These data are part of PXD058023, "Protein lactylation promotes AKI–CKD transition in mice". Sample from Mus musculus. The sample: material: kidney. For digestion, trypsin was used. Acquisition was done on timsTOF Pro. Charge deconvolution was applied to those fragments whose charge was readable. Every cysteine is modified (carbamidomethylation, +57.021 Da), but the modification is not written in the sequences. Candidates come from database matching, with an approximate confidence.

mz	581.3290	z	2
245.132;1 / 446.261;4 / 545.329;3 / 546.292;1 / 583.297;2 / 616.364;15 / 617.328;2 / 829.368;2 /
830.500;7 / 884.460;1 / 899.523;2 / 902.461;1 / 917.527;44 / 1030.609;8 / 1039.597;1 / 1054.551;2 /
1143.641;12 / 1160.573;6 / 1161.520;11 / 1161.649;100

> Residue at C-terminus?
Lysine [K].

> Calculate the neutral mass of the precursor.
Evaluating 2 × (m/z − 1.00728) gives 1160.643 Da.

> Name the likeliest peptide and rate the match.
MLSK[+86.0368]AVDALK - very likely

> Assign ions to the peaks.
b2 245.132; y4 446.261; y5 545.329; b4 546.292; y6 616.364; b5 617.328; y7 830.500; b8-18 884.460; y8-18 899.523; b8 902.461; y8 917.527; y9 1030.609; prec 1161.649